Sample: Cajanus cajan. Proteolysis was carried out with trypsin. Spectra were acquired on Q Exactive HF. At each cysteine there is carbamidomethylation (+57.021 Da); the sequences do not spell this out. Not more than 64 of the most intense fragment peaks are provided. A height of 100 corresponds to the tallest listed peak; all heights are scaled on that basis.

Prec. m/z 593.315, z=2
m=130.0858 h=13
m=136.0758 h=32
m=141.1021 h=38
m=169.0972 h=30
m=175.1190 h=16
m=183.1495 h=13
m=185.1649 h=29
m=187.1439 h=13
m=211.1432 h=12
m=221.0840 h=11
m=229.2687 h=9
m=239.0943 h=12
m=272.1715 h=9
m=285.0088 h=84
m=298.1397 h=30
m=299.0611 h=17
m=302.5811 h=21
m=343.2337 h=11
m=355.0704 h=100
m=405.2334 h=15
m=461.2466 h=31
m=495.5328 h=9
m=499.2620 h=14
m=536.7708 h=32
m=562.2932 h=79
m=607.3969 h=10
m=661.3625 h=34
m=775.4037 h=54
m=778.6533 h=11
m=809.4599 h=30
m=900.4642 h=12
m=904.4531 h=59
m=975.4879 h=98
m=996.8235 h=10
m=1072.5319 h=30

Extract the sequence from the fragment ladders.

Precursor neutral mass is 1184.615 Da (m/z 593.315, charge state 2+).

The y series is read from the C-terminus and starts from water plus a proton (19.018):
y1 175.1190: +156.1012 = R
y ion 461.2466: +286.1276 = a gap, not read here
y ion 562.2932: +101.0466 = T
y ion 661.3625: +99.0693 = V
y ion 775.4037: +114.0412 = N
y ion 904.4531: +129.0494 = E
y ion 975.4879: +71.0348 = A
y ion 1072.5319: +97.0440 = P
From the last y ion to the intact peptide (MH+): 113.09 = L/I

Combined: LPAENVT[286.1276 Da]R. These steps give only the mass of each gap. Mass does not tell L from I, so L stands for either.

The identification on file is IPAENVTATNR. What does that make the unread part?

286.1276 = ATN (calculated 286.128)
Total: 1184.615 Da calculated, 1184.615 Da from the precursor.

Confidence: very high, 99%
What each peak is: 975.4879 is y9, 562.2932 is y5, 904.4531 is y8, 775.4037 is y7, 141.1021 is internal PA-CO, 661.3625 is y6, 536.7708 is y10^2, 461.2466 is y4, 1072.5319 is y10, 298.1397 is internal PAE, 169.0972 is internal PA, 175.1190 is y1, 183.1495 is a2, 211.1432 is b2